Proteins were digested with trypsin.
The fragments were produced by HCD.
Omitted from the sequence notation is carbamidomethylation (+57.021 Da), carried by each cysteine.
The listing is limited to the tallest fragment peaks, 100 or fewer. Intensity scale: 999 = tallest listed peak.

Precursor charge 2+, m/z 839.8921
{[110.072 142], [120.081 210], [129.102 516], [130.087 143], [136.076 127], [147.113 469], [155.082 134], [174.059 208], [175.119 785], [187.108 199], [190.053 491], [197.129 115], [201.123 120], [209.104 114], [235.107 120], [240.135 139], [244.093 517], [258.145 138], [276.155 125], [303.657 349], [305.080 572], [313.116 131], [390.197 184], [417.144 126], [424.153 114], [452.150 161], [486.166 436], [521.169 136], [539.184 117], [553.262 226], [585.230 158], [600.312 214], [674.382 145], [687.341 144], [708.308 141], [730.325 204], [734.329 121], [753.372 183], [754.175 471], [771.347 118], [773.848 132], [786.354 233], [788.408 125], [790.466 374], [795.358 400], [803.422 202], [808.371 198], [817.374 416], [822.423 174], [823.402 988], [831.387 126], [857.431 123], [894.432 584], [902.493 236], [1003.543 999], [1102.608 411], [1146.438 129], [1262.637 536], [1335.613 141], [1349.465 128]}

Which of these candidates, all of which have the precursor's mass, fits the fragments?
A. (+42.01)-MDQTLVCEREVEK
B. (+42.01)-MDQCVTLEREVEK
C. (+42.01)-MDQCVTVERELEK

Chosen: C ((+42.01)-MDQCVTVERELEK). b and y ions matched: 6 for A, 9 for B and 11 for C.

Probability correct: 99%
Ion assignments: y1-H2O = 129.102, y1-NH3 = 130.087, y1 = 147.113, b1 = 174.059, y2-H2O = 258.145, y2 = 276.155, b3 = 417.144, y5 = 674.382, y11-NH3^2 = 687.341, y12^2 = 753.372, y6 = 803.422, precursor-NH3^2 = 831.387, y7 = 902.493, y8 = 1003.543, y9 = 1102.608, y10 = 1262.637